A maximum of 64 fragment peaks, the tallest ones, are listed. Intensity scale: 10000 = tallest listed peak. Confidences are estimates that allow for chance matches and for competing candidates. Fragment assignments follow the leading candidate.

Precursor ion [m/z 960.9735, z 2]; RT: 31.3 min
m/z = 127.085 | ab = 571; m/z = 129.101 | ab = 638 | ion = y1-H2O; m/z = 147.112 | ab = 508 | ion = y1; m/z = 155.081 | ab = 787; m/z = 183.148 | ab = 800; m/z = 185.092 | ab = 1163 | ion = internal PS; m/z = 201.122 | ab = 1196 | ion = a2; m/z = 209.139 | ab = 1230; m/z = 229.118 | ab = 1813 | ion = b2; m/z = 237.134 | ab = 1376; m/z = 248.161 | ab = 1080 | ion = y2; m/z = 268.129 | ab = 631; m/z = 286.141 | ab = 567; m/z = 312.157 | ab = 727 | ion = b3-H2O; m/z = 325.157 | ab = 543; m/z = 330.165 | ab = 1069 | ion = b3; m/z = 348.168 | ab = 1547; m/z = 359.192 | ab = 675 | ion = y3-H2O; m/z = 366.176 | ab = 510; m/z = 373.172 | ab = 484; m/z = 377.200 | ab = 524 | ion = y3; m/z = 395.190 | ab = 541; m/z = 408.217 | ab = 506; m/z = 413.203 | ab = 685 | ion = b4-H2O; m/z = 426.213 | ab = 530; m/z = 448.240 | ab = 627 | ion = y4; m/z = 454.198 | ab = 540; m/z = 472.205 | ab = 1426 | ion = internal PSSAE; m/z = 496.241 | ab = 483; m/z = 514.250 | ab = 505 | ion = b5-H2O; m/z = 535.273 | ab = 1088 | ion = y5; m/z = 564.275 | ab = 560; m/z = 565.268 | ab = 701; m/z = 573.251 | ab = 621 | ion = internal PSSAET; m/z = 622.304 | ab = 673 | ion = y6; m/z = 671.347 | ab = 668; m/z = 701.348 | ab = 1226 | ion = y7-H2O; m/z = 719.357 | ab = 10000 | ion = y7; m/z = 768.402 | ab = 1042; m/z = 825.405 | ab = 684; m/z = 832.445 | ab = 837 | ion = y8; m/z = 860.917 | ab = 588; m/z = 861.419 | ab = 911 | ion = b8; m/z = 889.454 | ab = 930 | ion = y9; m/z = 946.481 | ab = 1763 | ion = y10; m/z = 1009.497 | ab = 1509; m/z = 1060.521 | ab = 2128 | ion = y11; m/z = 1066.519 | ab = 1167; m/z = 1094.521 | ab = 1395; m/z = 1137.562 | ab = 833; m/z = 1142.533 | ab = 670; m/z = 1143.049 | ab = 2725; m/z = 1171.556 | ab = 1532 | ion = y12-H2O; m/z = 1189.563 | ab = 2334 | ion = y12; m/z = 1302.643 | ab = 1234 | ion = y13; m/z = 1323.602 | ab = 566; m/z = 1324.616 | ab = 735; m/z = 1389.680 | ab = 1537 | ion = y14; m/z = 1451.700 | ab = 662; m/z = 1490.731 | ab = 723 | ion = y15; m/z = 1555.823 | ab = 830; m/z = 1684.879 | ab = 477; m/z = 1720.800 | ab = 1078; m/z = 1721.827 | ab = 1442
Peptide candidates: {"VETTTSLENGGLPSSAETK": 0.99}
Chemical formula: C79H133N21O34; Calculated monoisotopic mass: 1919.9324 Da; Precursor error: +0.0 ppm; Intensity explained: 57%; Cleavages seen: 17 of 18; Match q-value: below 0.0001; Species: Mus musculus; Neutral mass: 1919.932 Da

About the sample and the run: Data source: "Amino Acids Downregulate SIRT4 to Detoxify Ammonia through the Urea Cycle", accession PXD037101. This sample is of Mus musculus origin. Sample details: material: liver; extract: carbamyl-lysine peptide immunoenrichment. Proteolysis was carried out with trypsin. Fragmentation was carried out by HCD, with Orbitrap Fusion Lumos as the instrument.